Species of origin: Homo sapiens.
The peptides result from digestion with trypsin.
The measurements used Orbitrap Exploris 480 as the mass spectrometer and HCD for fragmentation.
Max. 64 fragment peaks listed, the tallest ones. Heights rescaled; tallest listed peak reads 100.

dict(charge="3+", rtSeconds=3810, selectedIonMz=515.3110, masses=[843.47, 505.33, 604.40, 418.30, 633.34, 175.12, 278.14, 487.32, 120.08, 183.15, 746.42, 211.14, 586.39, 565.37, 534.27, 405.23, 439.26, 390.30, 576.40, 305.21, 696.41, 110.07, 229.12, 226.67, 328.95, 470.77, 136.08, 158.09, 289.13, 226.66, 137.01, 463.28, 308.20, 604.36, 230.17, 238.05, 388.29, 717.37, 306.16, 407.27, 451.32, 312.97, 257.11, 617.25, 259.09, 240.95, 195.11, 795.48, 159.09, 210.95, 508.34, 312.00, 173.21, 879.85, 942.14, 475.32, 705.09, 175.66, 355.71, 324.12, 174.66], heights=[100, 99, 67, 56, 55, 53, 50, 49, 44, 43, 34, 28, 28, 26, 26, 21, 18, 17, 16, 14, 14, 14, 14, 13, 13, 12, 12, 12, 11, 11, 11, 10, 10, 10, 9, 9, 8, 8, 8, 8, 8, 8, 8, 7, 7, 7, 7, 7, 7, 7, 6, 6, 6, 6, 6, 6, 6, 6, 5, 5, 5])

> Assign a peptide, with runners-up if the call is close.
[TMTpro]-LSVPPLVEVMR
ID confidence: near certain

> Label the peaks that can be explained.
175.12 -> y1 | 306.16 -> y2 | 405.23 -> y3 | 534.27 -> y4 | 633.34 -> y5 | 746.42 -> y6 | 843.47 -> y7 | 470.77 -> y8^2+ | 418.30 -> b1 | 505.33 -> b2 | 604.40 -> b3 | 158.09 -> y1-NH3 | 289.13 -> y2-NH3 | 487.32 -> b2-H2O | 586.39 -> b3-H2O | 390.30 -> a1 | 576.40 -> a3 | 183.15 -> int(PL-CO) | 195.11 -> int(PP) | 211.14 -> int(PL) | 229.12 -> int(VE) | 308.20 -> int(PPL) | 407.27 -> int(VPPL) | 439.26 -> int(PLVE) | 305.21 -> tag ion

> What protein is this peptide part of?
Basal cell adhesion molecule (BCAM, P50895), residues 35 to 45.

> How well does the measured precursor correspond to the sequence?
We calculate m/z 515.3116, so the error is -1.1 ppm.